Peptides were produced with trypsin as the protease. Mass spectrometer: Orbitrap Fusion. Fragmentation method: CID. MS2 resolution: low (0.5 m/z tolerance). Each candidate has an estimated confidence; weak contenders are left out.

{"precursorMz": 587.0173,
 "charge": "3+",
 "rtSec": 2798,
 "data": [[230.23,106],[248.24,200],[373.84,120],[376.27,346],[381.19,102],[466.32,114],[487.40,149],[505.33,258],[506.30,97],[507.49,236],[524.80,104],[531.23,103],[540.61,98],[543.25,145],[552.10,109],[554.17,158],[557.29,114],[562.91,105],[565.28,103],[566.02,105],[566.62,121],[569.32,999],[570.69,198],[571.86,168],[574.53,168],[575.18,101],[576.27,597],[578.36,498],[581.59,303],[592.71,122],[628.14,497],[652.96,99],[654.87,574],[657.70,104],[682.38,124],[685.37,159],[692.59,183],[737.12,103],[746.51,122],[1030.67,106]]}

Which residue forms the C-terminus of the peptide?
Residue: lysine (K).

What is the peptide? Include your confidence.
(+229.16)-TGPTVTQVK(+42.01)AEK(+229.16) (99%)

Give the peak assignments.
y1 +K(+229.16)	376.27
y2 +E	505.33
y3 +A	576.27
y4 +K(+42.01)	746.51
y4^2+	373.84
y6^2+ +QV	487.40
b5	685.37
b8^2+ +TQV	507.49
b9^2+ +K(+42.01)	592.71
b10^2+ +A	628.14
b11^2+ +E	692.59
y8-H2O^2+	578.36
y2 M+1	506.30

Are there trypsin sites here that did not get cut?
There are none.

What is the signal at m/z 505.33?
The identity of the m/z 505.33 peak is y2: the last 2 residues (EK), charge 1+.